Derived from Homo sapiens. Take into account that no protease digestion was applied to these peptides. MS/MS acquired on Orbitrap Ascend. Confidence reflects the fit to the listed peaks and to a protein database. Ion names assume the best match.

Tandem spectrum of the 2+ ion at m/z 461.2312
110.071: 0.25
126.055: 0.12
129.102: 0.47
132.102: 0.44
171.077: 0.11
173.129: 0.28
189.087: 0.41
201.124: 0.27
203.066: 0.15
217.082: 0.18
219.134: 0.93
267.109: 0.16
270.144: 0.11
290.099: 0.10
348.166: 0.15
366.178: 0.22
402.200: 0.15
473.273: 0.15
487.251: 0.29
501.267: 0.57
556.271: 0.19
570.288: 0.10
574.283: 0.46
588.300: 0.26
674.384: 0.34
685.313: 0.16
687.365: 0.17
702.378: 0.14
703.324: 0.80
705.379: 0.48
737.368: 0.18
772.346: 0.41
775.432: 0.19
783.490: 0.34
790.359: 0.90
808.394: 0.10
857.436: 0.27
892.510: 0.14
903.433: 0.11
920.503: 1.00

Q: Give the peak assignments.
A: {"y(1) +L": 132.102, "y(2) +S": 219.134, "y(7)": 705.379, "b(2) +SE": 217.082, "b(4) +KG": 402.200, "b(5) +V": 501.267, "b(6) +S": 588.300, "b(7) +D": 703.324, "b(8) +S": 790.359, "y(2)-H2O": 201.124, "y(7)-H2O": 687.365, "b(6)-H2O": 570.288, "b(7)-H2O": 685.313, "b(8)-H2O": 772.346, "a(2)": 189.087, "a(5)": 473.273, "int(SD)": 203.066, "int(SDS)": 290.099}

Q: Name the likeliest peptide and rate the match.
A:
- SEKGVSDSL (99%)